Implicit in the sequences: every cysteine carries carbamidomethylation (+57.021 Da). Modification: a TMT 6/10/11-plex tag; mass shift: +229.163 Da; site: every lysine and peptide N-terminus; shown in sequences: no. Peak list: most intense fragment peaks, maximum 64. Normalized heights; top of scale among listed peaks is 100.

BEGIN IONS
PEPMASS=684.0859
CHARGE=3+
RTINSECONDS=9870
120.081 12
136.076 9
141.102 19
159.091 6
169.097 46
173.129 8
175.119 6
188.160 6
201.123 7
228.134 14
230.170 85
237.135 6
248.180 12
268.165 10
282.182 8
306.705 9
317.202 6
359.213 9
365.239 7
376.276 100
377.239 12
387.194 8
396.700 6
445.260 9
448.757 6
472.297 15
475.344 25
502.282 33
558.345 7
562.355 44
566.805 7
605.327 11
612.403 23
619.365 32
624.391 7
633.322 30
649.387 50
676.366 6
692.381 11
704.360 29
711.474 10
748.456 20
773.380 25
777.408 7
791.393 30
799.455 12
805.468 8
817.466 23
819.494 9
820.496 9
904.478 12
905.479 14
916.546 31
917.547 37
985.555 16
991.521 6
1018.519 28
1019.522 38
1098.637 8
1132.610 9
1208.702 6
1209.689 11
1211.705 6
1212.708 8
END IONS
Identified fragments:
- imm. F, 120.08
- cleaved tag, 230.17
- internal PAL, 282.18
- y3²⁺, 306.71
- b1, 359.21
- y1, 376.28
- b2, 472.30
- y2, 475.34
- y3, 612.40
- b3, 619.37
- y4, 711.47
- b5-H2O, 799.46
- b5, 817.47
- b7, 985.56
- b8, 1098.64
Rank 1: ELFPTPALLQVHVK (0.99)
Modifications: only the fixed ones
Theoretical neutral mass: 2049.2392 Da
Matched intensity: 34%
Cleavages seen: 10 of 13
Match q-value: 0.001
Protein: Zinc finger and BTB domain-containing protein 40 (ZBTB40, Q9NUA8)
Protein's organism: Homo sapiens
Measured neutral mass: 2049.236 Da
Order not fixed by the main ion series: P4-T5, P6-A7, L9-Q10

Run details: Sample: Homo sapiens. Recorded for this sample: material: lung tissue; clinical group: never-smoker lung adenocarcinoma without EGFR or ALK alteration; extract: tryptic peptides, high-pH reversed-phase fraction, global proteome; fraction: 22. Digestion of the proteins employed trypsin. Mass spectrometer Q Exactive, fragmentation HCD.